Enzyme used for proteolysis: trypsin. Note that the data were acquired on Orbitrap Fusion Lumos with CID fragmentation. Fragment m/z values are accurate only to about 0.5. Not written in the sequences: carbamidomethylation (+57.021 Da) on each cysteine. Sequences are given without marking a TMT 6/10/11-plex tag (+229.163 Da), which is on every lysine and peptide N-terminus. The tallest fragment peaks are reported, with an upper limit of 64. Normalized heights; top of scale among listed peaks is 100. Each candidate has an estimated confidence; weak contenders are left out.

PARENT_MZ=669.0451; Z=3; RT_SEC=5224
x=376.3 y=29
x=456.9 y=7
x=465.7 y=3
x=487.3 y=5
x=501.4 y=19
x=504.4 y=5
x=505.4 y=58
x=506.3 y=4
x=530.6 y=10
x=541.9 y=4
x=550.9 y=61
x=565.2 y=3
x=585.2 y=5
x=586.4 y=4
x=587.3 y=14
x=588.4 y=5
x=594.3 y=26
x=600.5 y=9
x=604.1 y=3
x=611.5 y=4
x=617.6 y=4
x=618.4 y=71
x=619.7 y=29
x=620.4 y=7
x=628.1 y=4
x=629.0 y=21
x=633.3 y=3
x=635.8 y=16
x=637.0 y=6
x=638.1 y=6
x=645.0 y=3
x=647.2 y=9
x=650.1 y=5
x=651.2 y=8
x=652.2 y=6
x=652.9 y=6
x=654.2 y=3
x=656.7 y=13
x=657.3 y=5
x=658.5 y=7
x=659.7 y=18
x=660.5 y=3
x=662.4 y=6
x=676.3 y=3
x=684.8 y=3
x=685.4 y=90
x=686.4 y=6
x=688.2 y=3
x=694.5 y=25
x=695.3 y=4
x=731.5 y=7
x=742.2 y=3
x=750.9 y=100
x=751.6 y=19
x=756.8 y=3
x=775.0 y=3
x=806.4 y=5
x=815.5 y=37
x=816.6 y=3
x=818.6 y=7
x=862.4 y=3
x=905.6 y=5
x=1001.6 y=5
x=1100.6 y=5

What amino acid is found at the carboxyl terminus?
That is lysine (K).

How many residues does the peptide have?
16 residues long.

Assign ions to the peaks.
376.3 y1+; 501.4 b3+; 505.4 y2+; 506.3 y2+ isotope; 550.9 b10++; 594.3 b11++; 600.5 y3-H2O+; 617.6 y10++; 618.4 y3+; 629.0 b12-H2O++; 685.4 b5+; 686.4 b5+ isotope; 694.5 b13++; 731.5 y4+; 750.9 b14++; 815.5 b15++; 818.6 y5+; 905.6 y6+; 1001.6 b9+; 1100.6 b10+

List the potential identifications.
AEASPSSAAVSSLIEK
Conf.: confident, 99%

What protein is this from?
FYVE, RhoGEF and PH domain-containing protein 1 (FGD1, P98174), residues 202 to 217.

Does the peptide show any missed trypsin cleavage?
No missed cleavages.

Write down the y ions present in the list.
y1, y2, y3, y4, y5, y6 and y10.

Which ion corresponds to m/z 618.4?
m/z 618.4 represents y3+, namely the last 3 residues (IEK), charge 1+.